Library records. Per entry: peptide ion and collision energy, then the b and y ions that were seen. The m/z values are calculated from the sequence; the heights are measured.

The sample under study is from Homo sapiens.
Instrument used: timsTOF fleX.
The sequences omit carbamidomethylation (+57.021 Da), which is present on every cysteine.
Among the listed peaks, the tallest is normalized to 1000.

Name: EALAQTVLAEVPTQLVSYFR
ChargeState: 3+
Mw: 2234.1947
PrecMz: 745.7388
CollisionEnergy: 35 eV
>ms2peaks
826.467: 265 b8, 897.504: 408 b9, 912.494: 1000 y7, 1013.541: 816 y8, 1026.547: 265 b10,
1110.594: 490 y9, 1125.615: 939 b11

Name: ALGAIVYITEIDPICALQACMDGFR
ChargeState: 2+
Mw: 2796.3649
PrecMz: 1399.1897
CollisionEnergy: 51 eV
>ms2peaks
785.307: 455 y6, 856.344: 709 y7, 902.535: 527 b9, 984.403: 182 y8, 1031.577: 1000 b10,
1097.487: 273 y9, 1144.661: 182 b11

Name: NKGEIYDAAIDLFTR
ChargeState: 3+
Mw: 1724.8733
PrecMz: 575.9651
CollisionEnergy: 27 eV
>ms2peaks
742.375: 1000 y13^2, 891.421: 492 b8, 906.504: 381 y8, 962.458: 825 b9, 1021.531: 365 y9

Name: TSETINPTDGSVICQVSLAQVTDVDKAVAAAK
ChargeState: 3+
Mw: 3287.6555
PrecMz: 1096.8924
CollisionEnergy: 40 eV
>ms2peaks
959.432: 1000 b9, 1016.453: 235 b10, 1044.062: 686 y20^2, 1088.595: 804 y11, 1093.596: 843 y21^2

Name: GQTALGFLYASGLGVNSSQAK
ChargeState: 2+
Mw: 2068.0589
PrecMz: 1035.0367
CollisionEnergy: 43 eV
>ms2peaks
790.405: 180 y8, 951.493: 164 b9, 960.511: 1000 y10, 1022.531: 426 b10, 1047.543: 590 y11,
1118.580: 410 y12, 1166.584: 246 b12

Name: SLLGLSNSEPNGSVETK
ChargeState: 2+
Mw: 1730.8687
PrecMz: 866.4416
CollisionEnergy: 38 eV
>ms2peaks
960.463: 945 y9, 998.515: 545 b10, 1047.495: 873 y10, 1161.538: 709 y11, 1248.570: 1000 y12